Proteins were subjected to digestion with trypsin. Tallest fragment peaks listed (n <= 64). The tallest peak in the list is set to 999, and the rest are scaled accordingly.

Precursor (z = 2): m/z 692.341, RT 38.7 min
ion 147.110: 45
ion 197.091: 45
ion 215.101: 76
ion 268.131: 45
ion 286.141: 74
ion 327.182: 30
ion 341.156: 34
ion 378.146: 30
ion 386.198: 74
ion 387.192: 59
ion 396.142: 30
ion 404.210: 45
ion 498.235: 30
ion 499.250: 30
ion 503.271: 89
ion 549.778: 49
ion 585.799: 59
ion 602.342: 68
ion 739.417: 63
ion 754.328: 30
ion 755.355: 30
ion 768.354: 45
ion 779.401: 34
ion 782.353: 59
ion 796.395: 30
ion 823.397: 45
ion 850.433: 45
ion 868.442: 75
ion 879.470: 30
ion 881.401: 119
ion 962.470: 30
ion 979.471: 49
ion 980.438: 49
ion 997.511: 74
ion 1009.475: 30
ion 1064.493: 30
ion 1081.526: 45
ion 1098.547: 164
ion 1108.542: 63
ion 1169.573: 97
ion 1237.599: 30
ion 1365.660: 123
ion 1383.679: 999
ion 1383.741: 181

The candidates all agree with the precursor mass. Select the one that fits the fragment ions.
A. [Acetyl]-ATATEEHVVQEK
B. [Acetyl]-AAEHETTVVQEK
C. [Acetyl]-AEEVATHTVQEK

A, [Acetyl]-ATATEEHVVQEK. Matched b and y ions stand at 15 for A, 5 for B and 4 for C.

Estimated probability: 99%
Interpreted peaks: precursor 1383.68 | y9 1098.55 | b8 881.40 | y10 1169.57 | b2 215.10 | y7 868.44 | b3 286.14 | y3-H2O 386.20 | y8 997.51 | y5 602.34 | y6 739.42 | b10 1108.54 | b4 387.19 | y9(2+) 549.78 | y8-H2O 979.47 | y3 404.21 | y7-H2O 850.43 | y9-NH3 1081.53 | y1 147.11 | b2-H2O 197.09 | b3-H2O 268.13 | y8(2+) 499.25 | b9-H2O 962.47